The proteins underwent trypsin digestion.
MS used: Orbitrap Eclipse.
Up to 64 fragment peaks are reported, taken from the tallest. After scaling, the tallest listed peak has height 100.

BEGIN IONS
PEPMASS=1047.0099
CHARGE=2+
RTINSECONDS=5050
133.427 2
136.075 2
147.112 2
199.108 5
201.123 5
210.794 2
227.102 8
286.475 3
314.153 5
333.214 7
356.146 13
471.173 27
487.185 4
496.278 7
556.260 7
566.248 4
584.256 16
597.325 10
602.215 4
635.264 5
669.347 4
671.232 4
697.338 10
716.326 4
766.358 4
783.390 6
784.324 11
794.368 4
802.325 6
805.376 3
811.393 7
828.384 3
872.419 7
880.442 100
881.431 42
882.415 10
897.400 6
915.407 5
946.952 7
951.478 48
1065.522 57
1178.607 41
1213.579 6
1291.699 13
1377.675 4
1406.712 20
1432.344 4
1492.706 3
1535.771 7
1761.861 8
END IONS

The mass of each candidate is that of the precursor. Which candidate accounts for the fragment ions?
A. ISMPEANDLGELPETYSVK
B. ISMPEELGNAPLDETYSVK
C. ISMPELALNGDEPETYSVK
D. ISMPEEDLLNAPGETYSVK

D
The number of matched b and y ions is 9 for A, 10 for B, 9 for C and 19 for D.

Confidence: firm, 99%
What each peak is:
y1: 147.112
y3: 333.214
y4: 496.278
y5: 597.325
y7: 783.390
y8: 880.442
y9: 951.478
y10: 1065.522
y11: 1178.607
y12: 1291.699
y13: 1406.712
y14: 1535.771
y16: 1761.861
y16 2+: 881.431
y17 2+: 946.952
b2: 201.123
b7: 802.325
b8: 915.407
b11: 1213.579
y7-NH3: 766.358
y16-H2O 2+: 872.419
b3-H2O: 314.153
b7-H2O: 784.324
b8-H2O: 897.400
internal PE-CO: 199.108
internal PE: 227.102
internal PEE: 356.146
internal PEED: 471.173
internal MPEE: 487.185
internal PEEDL: 584.256
internal PGETYS: 635.264
internal PEEDLL: 697.338
Imm-Y: 136.075